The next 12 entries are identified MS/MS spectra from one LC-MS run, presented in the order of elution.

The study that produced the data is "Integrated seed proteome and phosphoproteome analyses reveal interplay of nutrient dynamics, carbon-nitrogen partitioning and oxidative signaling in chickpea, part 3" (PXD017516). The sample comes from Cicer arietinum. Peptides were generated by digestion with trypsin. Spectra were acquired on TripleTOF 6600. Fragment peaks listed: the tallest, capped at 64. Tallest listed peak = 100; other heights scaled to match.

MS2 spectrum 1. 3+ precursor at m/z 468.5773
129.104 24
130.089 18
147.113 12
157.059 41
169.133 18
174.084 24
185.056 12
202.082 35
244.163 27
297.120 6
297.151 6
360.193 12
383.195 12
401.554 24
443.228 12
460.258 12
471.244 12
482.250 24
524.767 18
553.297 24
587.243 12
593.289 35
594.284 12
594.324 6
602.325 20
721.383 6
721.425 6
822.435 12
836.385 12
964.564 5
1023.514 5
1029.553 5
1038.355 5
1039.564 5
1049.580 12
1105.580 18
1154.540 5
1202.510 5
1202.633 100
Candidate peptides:
- SNPGEVVKPDSFK - high, 99%
Modified residues: none | Precursor error: +0.6 ppm | Protein's organism: Cicer arietinum | Observed mass: 1402.710 Da
Peak assignments: 147.113 = y1, 593.289 = y5, 297.151 = y5++, 721.383 = y6, 460.258 = y8++, 1105.580 = y10, 553.297 = y10++, 1202.633 = y11, 202.082 = b2, 1023.514 = b10, 185.056 = b2-NH3, 174.084 = a2

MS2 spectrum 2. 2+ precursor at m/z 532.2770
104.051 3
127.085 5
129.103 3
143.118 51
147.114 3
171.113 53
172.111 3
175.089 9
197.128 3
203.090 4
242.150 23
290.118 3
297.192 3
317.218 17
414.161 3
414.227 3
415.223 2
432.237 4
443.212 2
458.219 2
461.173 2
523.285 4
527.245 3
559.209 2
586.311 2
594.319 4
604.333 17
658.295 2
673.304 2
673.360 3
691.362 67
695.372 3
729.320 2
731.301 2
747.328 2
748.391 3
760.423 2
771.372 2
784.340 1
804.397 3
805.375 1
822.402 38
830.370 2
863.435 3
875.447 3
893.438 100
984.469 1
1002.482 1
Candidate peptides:
- AVAMSATDGLK - high, 99%
Modified residues: none | Precursor error: +1.4 ppm | Observed mass: 1062.539 Da
Peak assignments: 147.114 = y1, 317.218 = y3, 604.333 = y6, 691.362 = y7, 822.402 = y8, 893.438 = y9, 171.113 = b2, 242.150 = b3, 747.328 = b8, 129.103 = y1-H2O, 415.223 = y4-NH3, 586.311 = y6-H2O, 673.360 = y7-H2O, 804.397 = y8-H2O, 805.375 = y8-NH3, 729.320 = b8-H2O, 143.118 = a2, 290.118 = int(AMS), 104.051 = M immonium
Probably mixed in: YAHEETVATASFAAK, charge 3, m/z 532.59; its peaks: 523.285 = y5, 695.372 = y7, 731.301 = b6, 830.370 = b7

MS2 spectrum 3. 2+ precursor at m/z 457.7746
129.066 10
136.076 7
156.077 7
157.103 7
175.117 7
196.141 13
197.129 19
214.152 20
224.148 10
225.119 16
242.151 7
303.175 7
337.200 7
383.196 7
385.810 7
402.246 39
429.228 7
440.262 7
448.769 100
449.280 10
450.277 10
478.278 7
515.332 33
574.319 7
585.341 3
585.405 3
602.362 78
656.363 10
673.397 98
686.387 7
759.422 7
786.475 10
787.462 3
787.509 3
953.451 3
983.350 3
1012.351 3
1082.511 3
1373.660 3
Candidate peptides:
- QIASLVQR - high, 99%
Modified residues: none | Precursor error: +0.1 ppm | Protein's organism: Cicer arietinum | Observed mass: 913.535 Da
Peak assignments: 175.117 = y1, 303.175 = y2, 402.246 = y3, 515.332 = y4, 602.362 = y5, 673.397 = y6, 337.200 = y6++, 786.475 = y7, 242.151 = b2, 585.341 = y5-NH3, 656.363 = y6-NH3, 225.119 = b2-NH3, 383.196 = b4-NH3, 214.152 = a2, 448.769 = parent-H2O++

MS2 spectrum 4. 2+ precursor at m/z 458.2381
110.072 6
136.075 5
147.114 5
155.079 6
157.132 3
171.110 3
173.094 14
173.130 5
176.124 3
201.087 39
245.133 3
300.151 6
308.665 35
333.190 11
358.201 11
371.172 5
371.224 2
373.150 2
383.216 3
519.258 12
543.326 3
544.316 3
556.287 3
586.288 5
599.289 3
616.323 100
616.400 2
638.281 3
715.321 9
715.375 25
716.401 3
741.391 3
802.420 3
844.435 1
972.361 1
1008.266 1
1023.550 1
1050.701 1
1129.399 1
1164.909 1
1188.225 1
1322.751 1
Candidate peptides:
- AEVPWSAR - high, 98%
Modified residues: none | Precursor error: +0.7 ppm | Protein's organism: Cicer arietinum | Observed mass: 914.462 Da
Peak assignments: 333.190 = y3, 519.258 = y4, 616.323 = y5, 308.665 = y5++, 715.375 = y6, 358.201 = y6++, 844.435 = y7, 201.087 = b2, 300.151 = b3, 599.289 = y5-NH3, 173.094 = a2, 371.172 = int(PWS)

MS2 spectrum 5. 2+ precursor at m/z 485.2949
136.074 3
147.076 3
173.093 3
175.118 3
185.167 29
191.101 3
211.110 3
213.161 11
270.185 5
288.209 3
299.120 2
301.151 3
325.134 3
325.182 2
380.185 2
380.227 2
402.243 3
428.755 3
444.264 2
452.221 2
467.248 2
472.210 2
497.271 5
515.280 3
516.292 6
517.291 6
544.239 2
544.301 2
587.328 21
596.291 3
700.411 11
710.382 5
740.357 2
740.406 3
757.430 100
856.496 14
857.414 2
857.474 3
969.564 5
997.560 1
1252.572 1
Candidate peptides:
- IVGLANNIR - high, 99%
Modified residues: none | Precursor error: -1.5 ppm | Protein's organism: Cicer arietinum | Observed mass: 968.575 Da
Peak assignments: 175.118 = y1, 402.243 = y3, 516.292 = y4, 587.328 = y5, 700.411 = y6, 757.430 = y7, 856.496 = y8, 428.755 = y8++, 213.161 = b2, 270.185 = b3, 740.406 = y7-NH3, 185.167 = a2

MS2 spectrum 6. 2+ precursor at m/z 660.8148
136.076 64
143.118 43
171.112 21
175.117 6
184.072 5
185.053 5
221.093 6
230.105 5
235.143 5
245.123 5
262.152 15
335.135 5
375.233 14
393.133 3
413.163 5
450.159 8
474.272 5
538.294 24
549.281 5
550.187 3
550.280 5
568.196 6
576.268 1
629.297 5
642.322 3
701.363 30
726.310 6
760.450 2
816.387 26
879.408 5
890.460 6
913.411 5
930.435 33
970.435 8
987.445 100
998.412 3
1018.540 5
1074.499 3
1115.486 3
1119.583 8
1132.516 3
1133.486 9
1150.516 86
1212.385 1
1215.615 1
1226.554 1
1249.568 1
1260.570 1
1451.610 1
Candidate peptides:
- AVYGNDYYISR - high, 99%
Modified residues: none | Precursor error: +0.3 ppm | Protein's organism: Cicer arietinum | Observed mass: 1319.615 Da
Peak assignments: 175.117 = y1, 262.152 = y2, 375.233 = y3, 538.294 = y4, 701.363 = y5, 816.387 = y6, 930.435 = y7, 987.445 = y8, 1150.516 = y9, 1249.568 = y10, 171.112 = b2, 245.123 = y2-NH3, 913.411 = y7-NH3, 970.435 = y8-NH3, 1132.516 = y9-H2O, 1133.486 = y9-NH3, 143.118 = a2, 221.093 = int(YG), 335.135 = int(YGN), 450.159 = int(YGND), 136.076 = Y immonium

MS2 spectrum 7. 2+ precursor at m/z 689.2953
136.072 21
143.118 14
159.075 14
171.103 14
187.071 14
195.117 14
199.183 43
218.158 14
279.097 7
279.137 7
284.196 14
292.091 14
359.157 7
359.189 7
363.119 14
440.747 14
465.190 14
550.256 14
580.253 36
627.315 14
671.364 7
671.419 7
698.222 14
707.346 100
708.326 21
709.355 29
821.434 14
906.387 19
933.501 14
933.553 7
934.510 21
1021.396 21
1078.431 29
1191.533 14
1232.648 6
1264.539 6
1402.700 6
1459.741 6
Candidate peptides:
- GELGDYYC(+57.02)MAAK - fairly high, 90%
Modified residues: carbamidomethylation on C8 | Precursor error: +1.4 ppm | Observed mass: 1376.576 Da
Peak assignments: 580.253 = y5, 906.387 = y7, 1021.396 = y8, 1078.431 = y9, 1191.533 = y10, 187.071 = b2, 159.075 = a2

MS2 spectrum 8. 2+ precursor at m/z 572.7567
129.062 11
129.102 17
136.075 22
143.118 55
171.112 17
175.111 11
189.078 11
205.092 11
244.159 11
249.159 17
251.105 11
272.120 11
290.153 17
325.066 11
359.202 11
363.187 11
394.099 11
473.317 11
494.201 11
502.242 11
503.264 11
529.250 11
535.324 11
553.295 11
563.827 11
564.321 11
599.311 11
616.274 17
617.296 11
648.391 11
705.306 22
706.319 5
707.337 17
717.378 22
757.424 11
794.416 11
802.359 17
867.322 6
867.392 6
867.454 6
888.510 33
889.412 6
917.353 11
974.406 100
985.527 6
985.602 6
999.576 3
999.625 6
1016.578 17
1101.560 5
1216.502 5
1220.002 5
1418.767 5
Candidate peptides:
- AVGDWYYDR - fairly high, 90%
Modified residues: none | Precursor error: +0.3 ppm | Protein's organism: Cicer arietinum | Observed mass: 1143.499 Da
Peak assignments: 290.153 = y2, 616.274 = y4, 802.359 = y5, 974.406 = y7, 171.112 = b2, 529.250 = b5, 143.118 = a2, 136.075 = Y immonium

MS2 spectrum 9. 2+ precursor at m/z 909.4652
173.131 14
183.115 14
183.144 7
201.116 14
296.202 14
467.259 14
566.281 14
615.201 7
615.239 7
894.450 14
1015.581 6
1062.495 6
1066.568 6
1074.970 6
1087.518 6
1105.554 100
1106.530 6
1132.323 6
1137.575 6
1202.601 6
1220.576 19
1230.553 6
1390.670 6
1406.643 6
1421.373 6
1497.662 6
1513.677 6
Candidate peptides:
- ISLNGLDPNSLQSSGSTK - fairly high, 90%
Modified residues: none | Precursor error: -0.5 ppm | Protein's organism: Cicer arietinum | Observed mass: 1816.916 Da
Peak assignments: 566.281 = y6, 894.450 = y9, 1105.554 = y11, 1220.576 = y12, 1390.670 = y14, 1087.518 = y11-H2O, 183.115 = b2-H2O, 296.202 = b3-H2O, 467.259 = b5-H2O, 173.131 = a2

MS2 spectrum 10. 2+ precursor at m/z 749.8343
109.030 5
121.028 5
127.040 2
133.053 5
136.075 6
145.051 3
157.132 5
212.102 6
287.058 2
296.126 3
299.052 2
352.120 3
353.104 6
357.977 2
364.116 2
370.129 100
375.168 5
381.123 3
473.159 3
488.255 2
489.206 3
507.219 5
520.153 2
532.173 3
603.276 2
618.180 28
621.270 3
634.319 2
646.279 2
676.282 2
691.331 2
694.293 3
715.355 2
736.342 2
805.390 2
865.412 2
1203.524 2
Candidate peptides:
- ALEGYC(+57.02)LANPNYN - fairly high, 90%
Modified residues: carbamidomethylation on C6 | Precursor error: -1.2 ppm | Protein's organism: Cicer arietinum | Observed mass: 1497.654 Da
Peak assignments: 296.126 = y2, 507.219 = y4, 621.270 = y5, 805.390 = y7, 694.293 = b6, 676.282 = b6-H2O, 157.132 = a2, 136.075 = Y immonium

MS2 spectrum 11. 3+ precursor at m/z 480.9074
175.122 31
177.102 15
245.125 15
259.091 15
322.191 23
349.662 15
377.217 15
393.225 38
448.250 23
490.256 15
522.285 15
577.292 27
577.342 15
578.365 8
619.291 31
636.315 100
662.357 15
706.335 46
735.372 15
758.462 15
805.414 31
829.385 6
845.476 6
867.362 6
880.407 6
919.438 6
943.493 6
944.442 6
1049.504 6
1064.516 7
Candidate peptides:
- KTFAEEVNEAFR - high, 99%
Modified residues: none | Precursor error: -2.9 ppm | Protein's organism: Cicer arietinum | Observed mass: 1439.700 Da
Peak assignments: 175.122 = y1, 322.191 = y2, 393.225 = y3, 636.315 = y5, 735.372 = y6, 1064.516 = y9, 377.217 = b3, 448.250 = b4, 577.292 = b5, 706.335 = b6, 805.414 = b7, 919.438 = b8, 619.291 = y5-NH3, 259.091 = int(EE)

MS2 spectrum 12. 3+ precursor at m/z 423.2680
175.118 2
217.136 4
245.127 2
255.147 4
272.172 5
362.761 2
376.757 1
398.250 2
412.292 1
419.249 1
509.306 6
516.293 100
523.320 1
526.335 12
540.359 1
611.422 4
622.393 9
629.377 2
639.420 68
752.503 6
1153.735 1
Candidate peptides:
- KLAVNLIPFPR - high, 99%
Modified residues: none | Precursor error: +0.7 ppm | Observed mass: 1266.782 Da
Peak assignments: 175.118 = y1, 272.172 = y2, 516.293 = y4, 629.377 = y5, 412.292 = b4, 526.335 = b5, 639.420 = b6, 752.503 = b7, 376.757 = b7++, 255.147 = y2-NH3, 509.306 = b5-NH3, 622.393 = b6-NH3, 611.422 = a6, 217.136 = int(PF-CO), 245.127 = int(PF)